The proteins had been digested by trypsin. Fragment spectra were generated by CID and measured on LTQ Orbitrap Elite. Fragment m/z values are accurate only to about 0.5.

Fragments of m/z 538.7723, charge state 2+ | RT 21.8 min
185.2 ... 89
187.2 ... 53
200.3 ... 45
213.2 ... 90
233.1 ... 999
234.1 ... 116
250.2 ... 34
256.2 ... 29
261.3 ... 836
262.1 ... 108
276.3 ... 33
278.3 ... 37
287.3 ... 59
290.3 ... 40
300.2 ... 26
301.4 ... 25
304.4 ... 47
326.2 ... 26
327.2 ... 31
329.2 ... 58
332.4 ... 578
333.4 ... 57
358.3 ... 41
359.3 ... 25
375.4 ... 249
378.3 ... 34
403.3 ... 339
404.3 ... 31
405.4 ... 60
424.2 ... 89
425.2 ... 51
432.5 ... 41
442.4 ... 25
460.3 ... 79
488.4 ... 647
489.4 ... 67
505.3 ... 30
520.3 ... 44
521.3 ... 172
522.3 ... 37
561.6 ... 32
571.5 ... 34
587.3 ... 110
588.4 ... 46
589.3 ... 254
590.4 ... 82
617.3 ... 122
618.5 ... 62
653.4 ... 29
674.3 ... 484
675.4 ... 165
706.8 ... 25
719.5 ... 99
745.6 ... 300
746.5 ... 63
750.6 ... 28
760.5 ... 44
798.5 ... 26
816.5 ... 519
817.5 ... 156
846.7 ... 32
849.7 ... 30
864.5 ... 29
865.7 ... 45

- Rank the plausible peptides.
  FLAAGEPSER [0.99]

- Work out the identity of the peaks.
  233.1 -> a2 | 261.3 -> b2 | 332.4 -> b3 | 375.4 -> a4 | 403.3 -> b4 | 404.3 -> b4 M+1 | 442.4 -> b5-H2O | 460.3 -> b5 | 488.4 -> y4 | 489.4 -> y4 M+1 | 589.3 -> b6 | 590.4 -> b6 M+1 | 617.3 -> y5 | 674.3 -> y6 | 675.4 -> y6 M+1 | 745.6 -> y7 | 746.5 -> y7 M+1 | 798.5 -> y8-H2O | 816.5 -> y8 | 817.5 -> y8 M+1

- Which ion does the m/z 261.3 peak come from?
  At m/z 261.3: b2, corresponding to the first 2 residues (FL), charge 1+.

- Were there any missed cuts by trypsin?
  Zero missed sites.

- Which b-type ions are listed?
  b2, b3, b4, b5 and b6.